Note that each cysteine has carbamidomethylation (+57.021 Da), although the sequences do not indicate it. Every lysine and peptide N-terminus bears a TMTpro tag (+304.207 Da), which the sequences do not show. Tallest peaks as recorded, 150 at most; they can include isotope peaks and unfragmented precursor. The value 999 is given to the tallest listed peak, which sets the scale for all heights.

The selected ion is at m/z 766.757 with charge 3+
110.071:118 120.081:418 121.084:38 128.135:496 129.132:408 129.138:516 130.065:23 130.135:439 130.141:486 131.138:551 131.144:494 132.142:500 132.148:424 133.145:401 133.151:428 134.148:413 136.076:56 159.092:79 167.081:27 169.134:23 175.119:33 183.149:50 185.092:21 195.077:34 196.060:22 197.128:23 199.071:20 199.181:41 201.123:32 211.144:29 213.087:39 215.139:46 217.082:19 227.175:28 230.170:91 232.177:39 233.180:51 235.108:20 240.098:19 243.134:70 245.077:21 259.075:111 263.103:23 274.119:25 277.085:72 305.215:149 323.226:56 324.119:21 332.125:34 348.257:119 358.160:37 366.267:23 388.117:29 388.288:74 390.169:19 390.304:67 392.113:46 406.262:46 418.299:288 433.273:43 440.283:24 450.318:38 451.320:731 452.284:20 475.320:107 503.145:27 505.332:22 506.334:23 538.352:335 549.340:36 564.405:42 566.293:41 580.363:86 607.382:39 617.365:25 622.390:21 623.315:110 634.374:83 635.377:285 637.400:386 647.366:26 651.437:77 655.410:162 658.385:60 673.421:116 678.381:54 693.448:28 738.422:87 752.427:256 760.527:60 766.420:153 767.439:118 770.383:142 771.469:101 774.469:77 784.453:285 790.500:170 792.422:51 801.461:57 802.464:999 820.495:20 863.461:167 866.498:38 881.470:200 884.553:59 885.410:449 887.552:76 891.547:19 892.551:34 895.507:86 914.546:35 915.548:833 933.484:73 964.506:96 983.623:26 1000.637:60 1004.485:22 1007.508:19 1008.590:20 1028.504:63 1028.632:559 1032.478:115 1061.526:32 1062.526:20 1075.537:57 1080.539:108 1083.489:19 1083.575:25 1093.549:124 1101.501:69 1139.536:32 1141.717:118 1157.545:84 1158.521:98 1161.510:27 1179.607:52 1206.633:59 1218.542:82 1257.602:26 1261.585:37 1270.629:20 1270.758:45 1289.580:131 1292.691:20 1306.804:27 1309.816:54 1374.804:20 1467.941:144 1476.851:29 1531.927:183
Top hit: IGPTELLIEM(+15.99)EDWK
Conf.: almost certain, 99%
Formula: C92[13C]14H170N18[15N]4O31S
Calculated monoisotopic mass: 2297.2474 Da
Share of listed intensity explained: 65%
Cleavages seen: 12 of 13
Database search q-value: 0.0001
Protein: Fibrinogen beta chain (Fgb, P14480)
Species: Rattus norvegicus
Measured neutral mass: 2297.249 Da
Stretches of unproven order: P3-T4
Matched peaks:
y1 +K	451.320
y2 +W	637.400
y3 +D	752.427
y4 +E	881.470
y5 +M(+15.99)	1028.504
y6 +E	1157.545
y7 +I	1270.629
b1 +I	418.299
b2 +G	475.320
b4 +PT	673.421
b5 +E	802.464
b6 +L	915.548
b7 +L	1028.632
b8 +I	1141.717
b9 +E	1270.758
y4-H2O	863.461
y5-CH4SO	964.506
y6-CH4SO	1093.549
y6-H2O	1139.536
y7-CH4SO	1206.633
b4-H2O	655.410
b5-H2O	784.453
a1	390.304
a5	774.469
a6	887.552
a7	1000.637
int LL-CO	199.181
int EL-CO	215.139
int ED-CO	217.082
int LL	227.175
int EL	243.134
int ED	245.077
int EM(+15.99)-H2O	259.075
int EM(+15.99)	277.085
int IEM(+15.99)	390.169
int M(+15.99)ED	392.113
Imm-W	159.092
intact tag	305.215
tag reporter	128.135
tag reporter	129.132
tag reporter	129.138
tag reporter	130.135
tag reporter	130.141
tag reporter	131.138
tag reporter	131.144
tag reporter	132.142
tag reporter	132.148
tag reporter	133.145
tag reporter	133.151
tag reporter	134.148

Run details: The sample originates from Rattus norvegicus. Conditions of this sample: material: hippocampus; time: aged (70 weeks old at start); tmt mix: ethanol gavage and water gavage rats; fraction: 3. Digestion of the proteins employed trypsin. Spectra from Q Exactive HF.